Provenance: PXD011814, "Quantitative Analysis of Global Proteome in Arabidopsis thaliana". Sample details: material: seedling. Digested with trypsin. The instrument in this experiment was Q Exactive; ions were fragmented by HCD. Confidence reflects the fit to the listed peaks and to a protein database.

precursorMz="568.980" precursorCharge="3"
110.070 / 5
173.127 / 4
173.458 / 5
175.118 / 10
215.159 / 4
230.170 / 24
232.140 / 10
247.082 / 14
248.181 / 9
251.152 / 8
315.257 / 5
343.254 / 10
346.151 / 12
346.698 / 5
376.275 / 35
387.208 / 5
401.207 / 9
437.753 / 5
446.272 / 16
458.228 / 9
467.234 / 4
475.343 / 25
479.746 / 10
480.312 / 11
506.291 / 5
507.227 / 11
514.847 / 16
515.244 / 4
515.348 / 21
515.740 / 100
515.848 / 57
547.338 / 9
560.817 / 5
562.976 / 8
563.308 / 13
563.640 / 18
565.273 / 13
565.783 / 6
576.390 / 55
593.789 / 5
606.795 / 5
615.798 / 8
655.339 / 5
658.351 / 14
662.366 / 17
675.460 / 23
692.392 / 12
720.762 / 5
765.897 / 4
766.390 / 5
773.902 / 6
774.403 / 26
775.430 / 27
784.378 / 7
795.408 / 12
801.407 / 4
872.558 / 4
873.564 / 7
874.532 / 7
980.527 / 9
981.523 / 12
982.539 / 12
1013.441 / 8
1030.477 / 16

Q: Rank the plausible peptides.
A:
#1 [+229.1629]-RDNGENDVTVK[+229.1629]: confident, 99%

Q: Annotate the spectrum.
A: 376.275 y1; 475.343 y2; 576.390 y3; 675.460 y4; 251.152 b2++; 801.407 b5; 401.207 b5++; 458.228 b6++; 1030.477 b7; 515.740 b7++; 565.273 b8++; 615.798 b9++; 655.339 b4-NH3; 784.378 b5-NH3; 1013.441 b7-NH3; 507.227 b7-NH3++; 606.795 b9-H2O++; 562.976 precursor-H2O+++; 563.308 precursor-NH3+++; 230.170 cleaved tag; 563.640 precursor-NH3+++ isotope
Looks chimeric with: [+229.1629]-LHPDVTAR [z=2] - 175.118 y1; 446.272 y4; 480.312 b2; 658.351 y6; 692.392 b4; 795.408 y7